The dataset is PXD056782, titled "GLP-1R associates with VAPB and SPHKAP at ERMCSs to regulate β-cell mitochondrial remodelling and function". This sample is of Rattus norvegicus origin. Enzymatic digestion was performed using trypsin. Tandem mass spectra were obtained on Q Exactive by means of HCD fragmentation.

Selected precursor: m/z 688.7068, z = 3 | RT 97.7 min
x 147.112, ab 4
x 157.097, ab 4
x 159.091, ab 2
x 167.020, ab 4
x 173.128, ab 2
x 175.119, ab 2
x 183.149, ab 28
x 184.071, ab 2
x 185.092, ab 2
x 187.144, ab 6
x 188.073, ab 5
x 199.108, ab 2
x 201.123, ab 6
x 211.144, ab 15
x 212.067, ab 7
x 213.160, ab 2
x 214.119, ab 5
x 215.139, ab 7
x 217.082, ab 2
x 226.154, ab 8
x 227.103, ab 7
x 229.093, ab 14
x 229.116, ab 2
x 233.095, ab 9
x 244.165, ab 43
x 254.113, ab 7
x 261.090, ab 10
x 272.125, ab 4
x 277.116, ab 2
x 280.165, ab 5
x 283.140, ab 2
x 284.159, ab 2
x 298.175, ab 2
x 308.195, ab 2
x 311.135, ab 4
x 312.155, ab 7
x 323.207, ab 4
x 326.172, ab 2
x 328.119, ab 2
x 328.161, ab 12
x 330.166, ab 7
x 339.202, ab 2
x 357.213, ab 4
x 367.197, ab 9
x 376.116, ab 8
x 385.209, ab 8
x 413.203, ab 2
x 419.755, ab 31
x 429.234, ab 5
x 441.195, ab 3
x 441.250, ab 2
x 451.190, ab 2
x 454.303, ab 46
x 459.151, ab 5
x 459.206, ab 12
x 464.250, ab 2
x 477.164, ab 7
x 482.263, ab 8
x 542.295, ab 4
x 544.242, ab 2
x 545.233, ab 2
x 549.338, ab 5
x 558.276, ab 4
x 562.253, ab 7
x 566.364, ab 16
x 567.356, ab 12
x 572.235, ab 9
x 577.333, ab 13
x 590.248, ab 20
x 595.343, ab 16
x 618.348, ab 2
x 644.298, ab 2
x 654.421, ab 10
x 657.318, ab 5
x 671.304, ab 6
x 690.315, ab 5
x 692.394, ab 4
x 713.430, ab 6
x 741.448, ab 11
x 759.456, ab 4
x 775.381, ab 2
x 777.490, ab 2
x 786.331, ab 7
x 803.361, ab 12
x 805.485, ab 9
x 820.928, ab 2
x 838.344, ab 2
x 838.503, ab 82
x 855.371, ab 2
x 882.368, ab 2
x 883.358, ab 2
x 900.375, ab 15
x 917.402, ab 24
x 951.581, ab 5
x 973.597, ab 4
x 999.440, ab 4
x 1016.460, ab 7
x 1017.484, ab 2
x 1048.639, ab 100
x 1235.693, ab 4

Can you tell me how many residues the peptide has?
A total of 19 residues.

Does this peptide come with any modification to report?
Nope.

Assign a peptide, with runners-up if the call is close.
MEDTLVNNVPLPSSLPLPK [99%]

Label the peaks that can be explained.
1048.639  y_10
838.503  y_8
454.303  y_4
244.165  y_2
419.755  y_8(2+)
183.149  internal-PL-28
917.402  b_8
590.248  b_5
595.343  internal-PLPSSL
900.375  b_8-17
211.144  internal-PL
229.093  internal-NN
328.161  internal-VNN
803.361  b_7
459.206  internal-EDTL
741.448  y_7
654.421  y_6
261.090  b_2
233.095  a_2
572.235  b_5-18
226.154  y_2-18
376.116  b_3
482.263  internal-PLPSS
385.209  internal-LPSS
477.164  b_4
562.253  a_5
330.166  internal-DTL
312.155  internal-DTL-18
786.331  b_7-17
254.113  internal-PSS-18
215.139  internal-TL
671.304  b_6-18
187.144  internal-TL-28
201.123  internal-SL
280.165  internal-LPS-18
429.234  internal-DTLV
214.119  internal-VN
459.151  b_4-18
951.581  y_9
147.112  y_1
272.125  internal-PSS
157.097  internal-PS-28
999.440  b_9-17
217.082  internal-DT
185.092  internal-PS
298.175  internal-LPS
173.128  internal-SL-28
213.160  internal-LV
308.195  internal-PLP

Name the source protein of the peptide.
Proline-rich coiled-coil 2C (Prrc2c, A0ABK0LXS5), residues 2172 to 2190.

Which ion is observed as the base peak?
Ion: y_10. m/z: 1048.639. Corresponds to the last 10 residues (PLPSSLPLPK), charge 1+.

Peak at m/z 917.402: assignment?
Ion b_8 is the peak at m/z 917.402: the first 8 residues (MEDTLVNN), charge 1+.

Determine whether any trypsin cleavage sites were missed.
Missed sites: 0.